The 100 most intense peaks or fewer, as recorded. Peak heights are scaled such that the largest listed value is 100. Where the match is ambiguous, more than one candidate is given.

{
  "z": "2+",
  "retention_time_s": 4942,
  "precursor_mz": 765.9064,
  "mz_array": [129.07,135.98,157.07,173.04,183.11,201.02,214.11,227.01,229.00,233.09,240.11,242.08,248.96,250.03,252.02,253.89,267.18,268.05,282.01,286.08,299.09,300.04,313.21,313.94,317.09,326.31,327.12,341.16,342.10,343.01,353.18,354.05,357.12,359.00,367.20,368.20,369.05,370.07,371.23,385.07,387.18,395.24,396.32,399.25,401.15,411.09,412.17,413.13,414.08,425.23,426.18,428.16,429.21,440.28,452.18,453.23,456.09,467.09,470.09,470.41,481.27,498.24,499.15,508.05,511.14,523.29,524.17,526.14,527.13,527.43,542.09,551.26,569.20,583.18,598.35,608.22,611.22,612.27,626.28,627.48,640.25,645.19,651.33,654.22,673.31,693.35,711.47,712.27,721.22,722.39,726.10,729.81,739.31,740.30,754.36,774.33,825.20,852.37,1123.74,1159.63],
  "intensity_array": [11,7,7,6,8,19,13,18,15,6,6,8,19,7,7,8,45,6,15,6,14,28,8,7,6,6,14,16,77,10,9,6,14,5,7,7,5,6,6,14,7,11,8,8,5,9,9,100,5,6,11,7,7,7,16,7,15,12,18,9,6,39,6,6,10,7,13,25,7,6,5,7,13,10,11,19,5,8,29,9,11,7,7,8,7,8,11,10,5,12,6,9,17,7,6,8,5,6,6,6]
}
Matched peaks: a2+ at 201.02; b2+ at 229.00; y2+ at 267.18; b3-H2O+ at 282.01; b3+ at 300.04; a4+ at 385.07; b4+ at 413.13; b4+ 13C at 414.08; b5-H2O+ at 452.18; b5-H2O+ 13C at 453.23; b5+ at 470.09; b6-H2O+ at 551.26; b6+ at 569.20; b7-H2O+ at 608.22; b7+ at 626.28; b8-H2O+ at 721.22; b8+ at 739.31; b8+ 13C at 740.30
Candidate peptides:
1) EVALGVGIPEDAIFT | 0.99
PTMs: none
Monoisotopic mass: 1529.7977 Da
Share of listed intensity explained: 32%
Cleavages seen: 8 of 14
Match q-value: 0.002
Precursor neutral mass: 1529.798 Da
Residues whose order the peaks leave open: E1-V2, P9-I13, F14-T15

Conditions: The peptides come from proteins digested with trypsin. Ion dissociation was performed by HCD. Low-resolution MS/MS; allow 0.5 m/z on fragment masses.